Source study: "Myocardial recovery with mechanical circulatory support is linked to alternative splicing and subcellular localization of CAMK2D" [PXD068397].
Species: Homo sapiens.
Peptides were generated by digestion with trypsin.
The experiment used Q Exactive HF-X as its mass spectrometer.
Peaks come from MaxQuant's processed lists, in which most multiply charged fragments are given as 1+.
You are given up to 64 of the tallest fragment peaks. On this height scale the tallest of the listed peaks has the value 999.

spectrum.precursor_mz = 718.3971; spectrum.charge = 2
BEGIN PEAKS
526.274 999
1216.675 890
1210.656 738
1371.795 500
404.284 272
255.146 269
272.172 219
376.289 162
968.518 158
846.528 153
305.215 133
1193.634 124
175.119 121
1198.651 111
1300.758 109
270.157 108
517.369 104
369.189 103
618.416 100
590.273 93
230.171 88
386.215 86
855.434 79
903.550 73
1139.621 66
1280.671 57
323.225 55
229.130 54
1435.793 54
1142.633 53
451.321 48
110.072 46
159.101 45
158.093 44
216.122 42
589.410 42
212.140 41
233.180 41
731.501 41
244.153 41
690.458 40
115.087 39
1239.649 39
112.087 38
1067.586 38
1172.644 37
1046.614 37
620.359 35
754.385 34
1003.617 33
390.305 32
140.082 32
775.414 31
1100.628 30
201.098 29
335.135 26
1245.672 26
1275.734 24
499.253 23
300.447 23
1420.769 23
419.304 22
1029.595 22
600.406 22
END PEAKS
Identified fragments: 112.087 [imm(R-NH3)]; 158.093 [y1-NH3+]; 175.119 [y1+]; 255.146 [y2-NH3+]; 272.172 [y2+]; 305.215 [intact tag]; 369.189 [y3-NH3+]; 376.289 [a1+]; 386.215 [y3+]; 404.284 [b1+]; 517.369 [b2+]; 526.274 [y5-CH4SO+]; 590.273 [y5+]; 600.406 [b3-H2O+]; 618.416 [b3+]; 731.501 [b4+]; 754.385 [y7-CH4SO+]; 846.528 [b5+]; 855.434 [y8-CH4SO+]; 903.550 [b6+]; 968.518 [y9-CH4SO+]; 1100.628 [b8-CH4SO+]; 1435.793 [parent+]
Proposed peptides:
1) (tmtpro)-VLTLDGM(ox)NPR (confidence 99%)
Mods: a TMTpro tag on the N-terminus and oxidation on M7 | Calculated mass: 1434.7825 Da | Mass error: -2.0 ppm | Share of listed intensity explained: 46% | Species: Homo sapiens | Measured neutral mass: 1434.780 Da